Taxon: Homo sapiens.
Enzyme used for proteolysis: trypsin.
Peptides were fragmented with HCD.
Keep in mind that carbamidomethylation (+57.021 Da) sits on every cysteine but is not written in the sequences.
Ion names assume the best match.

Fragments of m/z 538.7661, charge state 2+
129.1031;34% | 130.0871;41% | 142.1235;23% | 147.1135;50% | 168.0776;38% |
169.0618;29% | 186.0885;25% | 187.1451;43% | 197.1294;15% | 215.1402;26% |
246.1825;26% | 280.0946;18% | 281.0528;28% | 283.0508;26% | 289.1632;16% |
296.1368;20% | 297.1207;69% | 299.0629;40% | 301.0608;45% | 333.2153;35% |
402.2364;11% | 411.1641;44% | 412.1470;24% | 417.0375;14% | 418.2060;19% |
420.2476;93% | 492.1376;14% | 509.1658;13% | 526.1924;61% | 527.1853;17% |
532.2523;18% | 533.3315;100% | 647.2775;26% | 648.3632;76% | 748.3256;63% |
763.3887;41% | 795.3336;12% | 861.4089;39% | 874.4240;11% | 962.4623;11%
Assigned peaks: 147.1135 y1 +K, 246.1825 y2 +V, 333.2153 y3 +S, 420.2476 y4 +S, 533.3315 y5 +L, 648.3632 y6 +N(deam), 763.3887 y7 +D, 186.0885 b2 +QG, 129.1031 y1-18, 130.0871 y1-17, 402.2364 y4-18, 874.4240 y8-17, 168.0776 b2-18, 169.0618 b2-17, 296.1368 b3-18, 297.1207 b3-17, 411.1641 b4-18, 412.1470 b4-17, 526.1924 b5-18
What it could be: {"QGQDN(deam)LSSVK": 0.99}
Modified residues: deamidation on N5
Theoretical neutral mass: 1075.5146 Da
Matched intensity: 61%
Backbone bonds with an ion: 8 of 9
Protein: Endoplasmic reticulum resident protein 29 (ERP29, P30040)
Taxon: Homo sapiens
Stretches of unproven order: Q1-G2